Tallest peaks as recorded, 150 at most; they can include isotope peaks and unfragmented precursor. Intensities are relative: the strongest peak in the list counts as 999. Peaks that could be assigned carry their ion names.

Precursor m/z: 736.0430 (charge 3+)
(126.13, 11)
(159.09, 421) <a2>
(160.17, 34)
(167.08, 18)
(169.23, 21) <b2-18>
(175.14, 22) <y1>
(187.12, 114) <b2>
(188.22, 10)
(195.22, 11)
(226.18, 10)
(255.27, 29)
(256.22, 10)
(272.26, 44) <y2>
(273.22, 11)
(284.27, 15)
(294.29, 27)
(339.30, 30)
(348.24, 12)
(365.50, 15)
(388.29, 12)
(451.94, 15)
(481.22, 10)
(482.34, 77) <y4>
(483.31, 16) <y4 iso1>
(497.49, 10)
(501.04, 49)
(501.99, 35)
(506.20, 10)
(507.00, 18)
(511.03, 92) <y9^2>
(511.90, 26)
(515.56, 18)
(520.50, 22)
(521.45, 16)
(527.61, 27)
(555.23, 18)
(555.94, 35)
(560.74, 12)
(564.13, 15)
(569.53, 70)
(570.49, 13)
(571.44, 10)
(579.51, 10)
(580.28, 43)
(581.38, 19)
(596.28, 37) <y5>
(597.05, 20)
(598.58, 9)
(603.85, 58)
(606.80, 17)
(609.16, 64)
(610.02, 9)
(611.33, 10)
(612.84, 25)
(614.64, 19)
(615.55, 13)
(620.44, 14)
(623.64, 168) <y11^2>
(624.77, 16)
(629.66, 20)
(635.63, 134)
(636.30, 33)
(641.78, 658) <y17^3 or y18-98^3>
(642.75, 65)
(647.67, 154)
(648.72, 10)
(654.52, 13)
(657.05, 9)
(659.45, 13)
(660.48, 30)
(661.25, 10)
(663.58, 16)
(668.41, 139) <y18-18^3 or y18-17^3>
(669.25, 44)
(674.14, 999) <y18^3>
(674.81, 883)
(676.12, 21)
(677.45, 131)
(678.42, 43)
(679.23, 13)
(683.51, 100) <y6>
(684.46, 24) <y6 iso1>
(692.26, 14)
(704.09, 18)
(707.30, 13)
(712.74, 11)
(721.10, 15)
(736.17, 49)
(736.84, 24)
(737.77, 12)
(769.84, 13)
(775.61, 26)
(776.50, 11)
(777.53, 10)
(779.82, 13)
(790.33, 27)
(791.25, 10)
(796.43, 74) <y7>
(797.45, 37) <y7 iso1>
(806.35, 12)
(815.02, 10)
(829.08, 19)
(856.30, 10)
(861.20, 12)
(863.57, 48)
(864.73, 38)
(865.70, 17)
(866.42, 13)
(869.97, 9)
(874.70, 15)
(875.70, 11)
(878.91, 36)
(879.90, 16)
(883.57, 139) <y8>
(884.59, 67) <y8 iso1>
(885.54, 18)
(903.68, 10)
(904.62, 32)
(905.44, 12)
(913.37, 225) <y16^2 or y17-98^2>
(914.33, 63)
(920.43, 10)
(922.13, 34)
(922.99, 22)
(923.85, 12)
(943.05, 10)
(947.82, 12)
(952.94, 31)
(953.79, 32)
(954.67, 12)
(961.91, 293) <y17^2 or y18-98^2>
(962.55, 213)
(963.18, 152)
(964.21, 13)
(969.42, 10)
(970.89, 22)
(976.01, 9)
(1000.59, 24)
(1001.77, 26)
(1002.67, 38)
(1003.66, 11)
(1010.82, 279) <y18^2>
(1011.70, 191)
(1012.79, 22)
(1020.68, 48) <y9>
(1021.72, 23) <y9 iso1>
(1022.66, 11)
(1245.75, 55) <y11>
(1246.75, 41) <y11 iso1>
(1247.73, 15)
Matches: {"SVPPVARSS(ph)PQHSLSNPLPR": "75%", "SVPPVARS(ph)SPQHSLSNPLPR": "20%"}
Source protein: Serine/threonine-protein kinase tousled-like 2 (TLK2, Q86UE8)
Position in protein: 103-122
Protein's organism: Homo sapiens

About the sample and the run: This one is from Homo sapiens. SFB-tagged bait transfected into HEK293T; streptavidin then S-protein tandem affinity purification; short in-gel trypsin digestion; C18 nanoLC (Xselect CSH, 100 min) on Orbitrap Fusion, top-10 DDA with HCD, ion-trap MS2. The sample: strain: HEK293T; material: cell lysate, soluble fraction; genotype: overexpression of SFB-tagged TLK2 wild type; treatment: bait SFB-TLK2; time: 24 hours after transfection; medium: DMEM with 10% fetal bovine serum; extract: tandem affinity purification (streptavidin, S-protein). Which instrument? Orbitrap Fusion. MS2 resolution: low (0.5 m/z tolerance).